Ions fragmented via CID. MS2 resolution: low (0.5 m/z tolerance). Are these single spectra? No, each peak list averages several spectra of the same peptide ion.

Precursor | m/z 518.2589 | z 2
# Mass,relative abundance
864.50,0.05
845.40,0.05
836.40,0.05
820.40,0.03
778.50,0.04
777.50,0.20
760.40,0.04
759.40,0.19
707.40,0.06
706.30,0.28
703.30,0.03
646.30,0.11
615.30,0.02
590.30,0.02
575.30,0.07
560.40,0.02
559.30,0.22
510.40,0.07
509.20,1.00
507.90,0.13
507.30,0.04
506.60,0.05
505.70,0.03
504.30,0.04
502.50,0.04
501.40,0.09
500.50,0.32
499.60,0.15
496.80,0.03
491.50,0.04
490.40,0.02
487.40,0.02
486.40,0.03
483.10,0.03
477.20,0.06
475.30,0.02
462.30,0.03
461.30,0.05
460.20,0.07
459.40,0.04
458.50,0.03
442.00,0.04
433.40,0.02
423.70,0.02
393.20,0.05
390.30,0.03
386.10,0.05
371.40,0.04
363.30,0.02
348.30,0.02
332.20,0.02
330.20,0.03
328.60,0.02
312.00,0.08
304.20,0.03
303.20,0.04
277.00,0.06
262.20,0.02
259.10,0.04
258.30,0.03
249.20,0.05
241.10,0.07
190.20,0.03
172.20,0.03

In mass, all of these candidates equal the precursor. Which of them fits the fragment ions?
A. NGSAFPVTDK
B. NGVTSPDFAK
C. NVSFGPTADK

A
Tally of matched b and y ions: 12 for A, 5 for B and 4 for C.

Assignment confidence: near certain
Identified fragments:
262.20 → y2
363.30 → y3
559.30 → y5
706.30 → y6
777.50 → y7
864.50 → y8
172.20 → b2
259.10 → b3
330.20 → b4
477.20 → b5
759.40 → y7-H2O
241.10 → b3-H2O
460.20 → b5-NH3
509.20 → parent-H2O^2
560.40 → y5 M+1
707.40 → y6 M+1
778.50 → y7 M+1